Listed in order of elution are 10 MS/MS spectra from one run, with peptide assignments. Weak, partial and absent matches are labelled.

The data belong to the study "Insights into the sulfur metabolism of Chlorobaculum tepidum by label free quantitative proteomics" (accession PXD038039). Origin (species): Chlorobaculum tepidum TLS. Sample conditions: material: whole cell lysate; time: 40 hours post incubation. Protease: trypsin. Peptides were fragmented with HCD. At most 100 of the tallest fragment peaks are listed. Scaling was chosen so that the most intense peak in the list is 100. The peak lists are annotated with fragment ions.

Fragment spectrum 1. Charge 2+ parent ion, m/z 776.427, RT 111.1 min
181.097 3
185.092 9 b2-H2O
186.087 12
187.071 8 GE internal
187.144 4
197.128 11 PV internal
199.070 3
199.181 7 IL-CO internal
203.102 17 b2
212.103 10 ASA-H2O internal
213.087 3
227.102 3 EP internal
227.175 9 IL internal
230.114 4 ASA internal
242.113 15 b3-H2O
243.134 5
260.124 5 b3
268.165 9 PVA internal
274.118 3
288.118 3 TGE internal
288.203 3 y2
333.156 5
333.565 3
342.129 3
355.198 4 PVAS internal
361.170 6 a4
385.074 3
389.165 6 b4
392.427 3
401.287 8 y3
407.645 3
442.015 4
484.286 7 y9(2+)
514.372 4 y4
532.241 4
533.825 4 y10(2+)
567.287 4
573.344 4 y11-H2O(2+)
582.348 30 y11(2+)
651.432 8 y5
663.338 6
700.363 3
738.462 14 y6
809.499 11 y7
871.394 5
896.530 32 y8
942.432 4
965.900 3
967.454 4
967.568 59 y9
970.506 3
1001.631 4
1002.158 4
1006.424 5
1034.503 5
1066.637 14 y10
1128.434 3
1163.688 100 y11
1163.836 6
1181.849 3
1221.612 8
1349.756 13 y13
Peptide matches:
#1 TTGEPVASASHILIR (99%)
Share of listed intensity explained: 77%
Bonds covered: 12 of 14
Protein match: Peptidyl-prolyl cis-trans isomerase, PpiC-type (CT0203, Q8KFW7)
Neutral mass: 1550.839 Da
Specificity: one end was not made by the enzyme

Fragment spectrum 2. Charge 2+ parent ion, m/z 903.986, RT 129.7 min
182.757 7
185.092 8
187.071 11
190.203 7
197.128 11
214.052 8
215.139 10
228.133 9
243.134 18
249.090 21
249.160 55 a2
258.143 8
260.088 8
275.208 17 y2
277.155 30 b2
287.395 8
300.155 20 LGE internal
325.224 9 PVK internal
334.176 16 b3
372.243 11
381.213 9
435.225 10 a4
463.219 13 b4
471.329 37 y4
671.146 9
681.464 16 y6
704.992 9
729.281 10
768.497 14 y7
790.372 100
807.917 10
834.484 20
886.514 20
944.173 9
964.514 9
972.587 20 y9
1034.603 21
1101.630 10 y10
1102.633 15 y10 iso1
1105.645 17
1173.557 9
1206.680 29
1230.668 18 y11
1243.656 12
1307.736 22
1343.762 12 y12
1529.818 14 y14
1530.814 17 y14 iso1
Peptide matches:
#1 YLGEIEEGFSPLPVKK selected as M+1 (99%)
Share of listed intensity explained: 43%
Bonds covered: 10 of 15
Protein match: Putative arsenical pump-driving ATPase (CT1945, Q46366)
Neutral mass: 1805.957 Da (M+1 peak)

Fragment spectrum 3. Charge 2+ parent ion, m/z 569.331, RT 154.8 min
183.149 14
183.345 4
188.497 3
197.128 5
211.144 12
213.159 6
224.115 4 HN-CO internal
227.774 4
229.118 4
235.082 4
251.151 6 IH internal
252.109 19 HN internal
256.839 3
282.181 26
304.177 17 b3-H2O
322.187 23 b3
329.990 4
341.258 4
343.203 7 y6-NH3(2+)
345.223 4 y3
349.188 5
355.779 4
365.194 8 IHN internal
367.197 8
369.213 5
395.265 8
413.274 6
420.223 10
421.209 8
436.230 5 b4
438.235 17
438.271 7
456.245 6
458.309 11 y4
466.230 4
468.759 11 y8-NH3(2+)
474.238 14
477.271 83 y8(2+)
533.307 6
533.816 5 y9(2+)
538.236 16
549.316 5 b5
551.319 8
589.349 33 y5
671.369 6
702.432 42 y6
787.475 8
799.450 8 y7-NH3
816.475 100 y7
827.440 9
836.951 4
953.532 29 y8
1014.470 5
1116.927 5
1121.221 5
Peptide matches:
#1 AIHNIMLGLR (99%)
Share of listed intensity explained: 61%
Bonds covered: 7 of 9
Protein match: Hemagglutinin-related protein (CT0068, Q8KGA0)
Neutral mass: 1136.647 Da
Specificity: one end was not made by the enzyme

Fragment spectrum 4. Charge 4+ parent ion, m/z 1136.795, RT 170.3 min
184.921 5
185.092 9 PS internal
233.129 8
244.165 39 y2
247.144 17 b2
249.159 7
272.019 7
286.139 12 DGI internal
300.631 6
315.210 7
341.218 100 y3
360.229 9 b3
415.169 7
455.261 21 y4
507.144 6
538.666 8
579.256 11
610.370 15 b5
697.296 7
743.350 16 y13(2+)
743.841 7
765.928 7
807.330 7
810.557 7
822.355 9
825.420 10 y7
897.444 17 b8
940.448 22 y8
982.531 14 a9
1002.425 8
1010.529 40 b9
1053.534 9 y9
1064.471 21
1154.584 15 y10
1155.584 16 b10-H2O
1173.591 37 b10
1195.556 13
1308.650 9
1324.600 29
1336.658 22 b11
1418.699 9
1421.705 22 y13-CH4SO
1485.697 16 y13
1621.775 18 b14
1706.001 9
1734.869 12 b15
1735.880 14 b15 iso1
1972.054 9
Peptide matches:
#1 FVLLHDDGIYYIDGLPYPSHQEGWLEPSM(ox)TIDNQQNPPK selected as M+1 (85%)
Share of listed intensity explained: 70%
Bonds covered: 17 of 38
Protein match: CRISPR-associated protein, CT1972 family (CT1972, Q8KB26)
Neutral mass: 4543.151 Da (M+1 peak)

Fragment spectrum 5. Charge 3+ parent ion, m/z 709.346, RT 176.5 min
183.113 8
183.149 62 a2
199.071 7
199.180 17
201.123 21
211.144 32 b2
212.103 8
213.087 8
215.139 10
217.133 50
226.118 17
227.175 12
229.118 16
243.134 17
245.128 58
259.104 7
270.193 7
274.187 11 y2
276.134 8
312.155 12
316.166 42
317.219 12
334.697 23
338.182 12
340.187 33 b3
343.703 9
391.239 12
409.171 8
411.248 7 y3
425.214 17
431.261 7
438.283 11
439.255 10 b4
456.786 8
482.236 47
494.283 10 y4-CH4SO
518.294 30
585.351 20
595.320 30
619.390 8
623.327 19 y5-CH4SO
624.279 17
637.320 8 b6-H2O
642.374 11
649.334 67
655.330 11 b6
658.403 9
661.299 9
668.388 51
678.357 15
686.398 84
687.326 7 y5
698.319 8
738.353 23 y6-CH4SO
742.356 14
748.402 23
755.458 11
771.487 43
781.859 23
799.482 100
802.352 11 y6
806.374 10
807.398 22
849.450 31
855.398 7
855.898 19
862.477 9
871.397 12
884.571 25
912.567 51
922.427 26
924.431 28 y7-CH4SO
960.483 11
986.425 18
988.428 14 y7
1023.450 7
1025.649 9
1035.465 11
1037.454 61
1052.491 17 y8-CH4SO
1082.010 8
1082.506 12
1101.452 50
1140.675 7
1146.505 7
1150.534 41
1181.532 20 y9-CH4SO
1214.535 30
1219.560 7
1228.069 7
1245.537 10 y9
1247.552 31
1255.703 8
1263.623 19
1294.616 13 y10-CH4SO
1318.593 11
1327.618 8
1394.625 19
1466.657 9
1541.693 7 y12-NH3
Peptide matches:
#1 PLEVESLLEQWDEM(ox)HVR (90%)
Share of listed intensity explained: 17%
Bonds covered: 10 of 16
Protein match: Nudix/MutT family protein (CT0729, Q8KEG0)
Neutral mass: 2125.016 Da
Specificity: one end was not made by the enzyme

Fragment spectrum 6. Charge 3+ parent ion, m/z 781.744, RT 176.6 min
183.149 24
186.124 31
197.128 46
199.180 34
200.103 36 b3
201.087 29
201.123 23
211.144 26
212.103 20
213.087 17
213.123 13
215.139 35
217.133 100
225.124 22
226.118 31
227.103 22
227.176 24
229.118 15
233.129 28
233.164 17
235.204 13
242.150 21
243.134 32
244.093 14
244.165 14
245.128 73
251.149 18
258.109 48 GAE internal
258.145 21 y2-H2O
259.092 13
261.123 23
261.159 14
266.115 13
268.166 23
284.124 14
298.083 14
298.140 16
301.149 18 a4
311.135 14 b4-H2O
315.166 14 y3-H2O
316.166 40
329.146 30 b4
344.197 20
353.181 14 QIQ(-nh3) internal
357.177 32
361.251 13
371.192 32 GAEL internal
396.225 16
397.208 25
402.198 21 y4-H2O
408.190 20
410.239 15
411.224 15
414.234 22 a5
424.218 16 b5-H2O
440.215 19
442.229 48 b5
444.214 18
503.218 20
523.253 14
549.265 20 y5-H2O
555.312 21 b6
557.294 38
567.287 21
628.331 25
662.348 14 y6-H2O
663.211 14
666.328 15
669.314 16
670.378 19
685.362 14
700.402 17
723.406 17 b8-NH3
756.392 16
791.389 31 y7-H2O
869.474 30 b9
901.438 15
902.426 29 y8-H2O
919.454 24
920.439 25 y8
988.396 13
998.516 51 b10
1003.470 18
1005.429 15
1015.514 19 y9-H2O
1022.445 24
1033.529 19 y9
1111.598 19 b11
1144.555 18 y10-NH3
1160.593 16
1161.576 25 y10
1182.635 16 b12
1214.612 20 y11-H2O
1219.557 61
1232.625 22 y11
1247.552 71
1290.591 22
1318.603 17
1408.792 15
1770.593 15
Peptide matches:
#1 AGAELIGKEELAQIQ(-nh3)ELFSGEK (70%)
Neutral mass: 2342.210 Da

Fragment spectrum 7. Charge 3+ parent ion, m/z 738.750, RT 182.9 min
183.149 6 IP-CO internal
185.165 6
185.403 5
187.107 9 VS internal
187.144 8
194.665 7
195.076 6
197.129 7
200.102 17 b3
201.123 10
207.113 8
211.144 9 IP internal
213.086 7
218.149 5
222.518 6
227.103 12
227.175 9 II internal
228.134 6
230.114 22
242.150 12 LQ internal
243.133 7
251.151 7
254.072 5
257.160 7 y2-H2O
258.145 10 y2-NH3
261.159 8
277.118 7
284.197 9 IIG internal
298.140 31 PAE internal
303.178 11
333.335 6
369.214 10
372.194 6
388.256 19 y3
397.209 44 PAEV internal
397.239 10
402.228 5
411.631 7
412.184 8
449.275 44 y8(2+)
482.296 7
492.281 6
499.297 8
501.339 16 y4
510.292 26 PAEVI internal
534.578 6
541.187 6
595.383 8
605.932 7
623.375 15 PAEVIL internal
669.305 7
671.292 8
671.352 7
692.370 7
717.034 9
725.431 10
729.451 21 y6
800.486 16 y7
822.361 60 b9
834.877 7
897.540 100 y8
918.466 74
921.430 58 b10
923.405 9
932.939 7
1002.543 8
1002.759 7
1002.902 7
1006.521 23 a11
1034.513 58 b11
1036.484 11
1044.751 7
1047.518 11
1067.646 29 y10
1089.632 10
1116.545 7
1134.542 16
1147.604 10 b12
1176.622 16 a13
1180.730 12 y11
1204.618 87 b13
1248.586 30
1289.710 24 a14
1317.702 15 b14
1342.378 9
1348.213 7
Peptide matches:
#1 AAGIDVSADVIIGIPAEVILQK and a sodium ion in place of a proton (+21.982 Da), position not fixed by the fragments (90%)
Protein match: Universal stress protein family (CT0797, Q8KE92)
Neutral mass: 2213.228 Da

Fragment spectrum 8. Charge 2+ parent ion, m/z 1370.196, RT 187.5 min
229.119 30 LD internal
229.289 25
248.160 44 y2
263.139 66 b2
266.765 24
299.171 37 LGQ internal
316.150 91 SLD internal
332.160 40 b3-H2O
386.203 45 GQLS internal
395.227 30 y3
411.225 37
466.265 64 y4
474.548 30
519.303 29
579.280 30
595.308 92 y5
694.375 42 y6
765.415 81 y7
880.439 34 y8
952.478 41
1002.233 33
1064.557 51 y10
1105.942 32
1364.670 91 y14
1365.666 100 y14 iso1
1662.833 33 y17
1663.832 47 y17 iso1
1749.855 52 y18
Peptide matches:
#1 YVSLDLGQLSANLGGADIADAVEAFTK selected as M+1 (85%)
Share of listed intensity explained: 79%
Bonds covered: 12 of 26
Protein match: CRISPR-associated protein, CT1975 family (CT1975, Q8KB23)
Neutral mass: 2738.377 Da (M+1 peak)

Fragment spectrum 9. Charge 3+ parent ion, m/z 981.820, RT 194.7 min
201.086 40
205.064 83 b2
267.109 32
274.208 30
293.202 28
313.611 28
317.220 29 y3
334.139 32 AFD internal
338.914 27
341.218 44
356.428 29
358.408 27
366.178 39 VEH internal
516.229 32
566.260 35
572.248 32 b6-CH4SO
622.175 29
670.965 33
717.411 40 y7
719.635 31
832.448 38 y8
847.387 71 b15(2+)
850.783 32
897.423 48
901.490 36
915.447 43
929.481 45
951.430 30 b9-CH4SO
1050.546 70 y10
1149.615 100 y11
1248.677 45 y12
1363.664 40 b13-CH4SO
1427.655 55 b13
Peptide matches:
#1 M(ox)GSNMVEHLLELGHEVVAFDLSAEAVK selected as M+2 (75%)
#2 MGSNM(ox)VEHLLELGHEVVAFDLSAEAVK selected as M+2 (10%)
Same sequence; the site is what is uncertain.
Protein match: 6-phosphogluconate dehydrogenase, decarboxylating, putative (CT1874, Q8KBB5)
Neutral mass: 2942.438 Da (M+2 peak)

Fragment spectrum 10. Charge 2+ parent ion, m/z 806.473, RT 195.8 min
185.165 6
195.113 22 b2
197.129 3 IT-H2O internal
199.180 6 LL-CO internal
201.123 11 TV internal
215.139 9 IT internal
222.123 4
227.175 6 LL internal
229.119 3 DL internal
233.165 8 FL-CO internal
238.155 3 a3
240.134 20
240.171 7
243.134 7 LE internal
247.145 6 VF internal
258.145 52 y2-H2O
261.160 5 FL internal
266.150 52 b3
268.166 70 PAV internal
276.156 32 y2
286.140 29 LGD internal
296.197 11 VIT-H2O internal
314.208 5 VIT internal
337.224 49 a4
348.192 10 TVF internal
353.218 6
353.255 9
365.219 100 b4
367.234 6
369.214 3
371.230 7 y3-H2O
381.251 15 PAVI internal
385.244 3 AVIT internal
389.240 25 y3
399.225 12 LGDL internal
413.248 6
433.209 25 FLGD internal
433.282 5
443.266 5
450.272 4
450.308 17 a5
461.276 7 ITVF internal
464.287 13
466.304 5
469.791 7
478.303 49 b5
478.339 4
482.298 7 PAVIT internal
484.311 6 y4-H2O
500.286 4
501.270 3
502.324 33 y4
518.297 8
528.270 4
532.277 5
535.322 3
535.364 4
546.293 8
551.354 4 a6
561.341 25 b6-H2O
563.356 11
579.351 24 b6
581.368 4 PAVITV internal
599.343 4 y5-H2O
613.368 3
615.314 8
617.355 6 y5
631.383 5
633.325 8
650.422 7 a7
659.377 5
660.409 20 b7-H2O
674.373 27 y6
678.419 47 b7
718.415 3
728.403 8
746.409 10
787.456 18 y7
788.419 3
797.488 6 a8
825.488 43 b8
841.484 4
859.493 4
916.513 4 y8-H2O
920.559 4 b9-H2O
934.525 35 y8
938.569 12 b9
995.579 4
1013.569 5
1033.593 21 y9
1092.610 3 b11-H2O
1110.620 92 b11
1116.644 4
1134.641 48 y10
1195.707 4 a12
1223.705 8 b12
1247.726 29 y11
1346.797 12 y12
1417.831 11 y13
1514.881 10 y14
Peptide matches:
#1 PPAVITVFLGDLLEK (99%)
Share of listed intensity explained: 84%
Bonds covered: 13 of 14
Protein match: Glutamine synthetase (glnA, Q8KCK4)
Neutral mass: 1610.931 Da
Specificity: one end was not made by the enzyme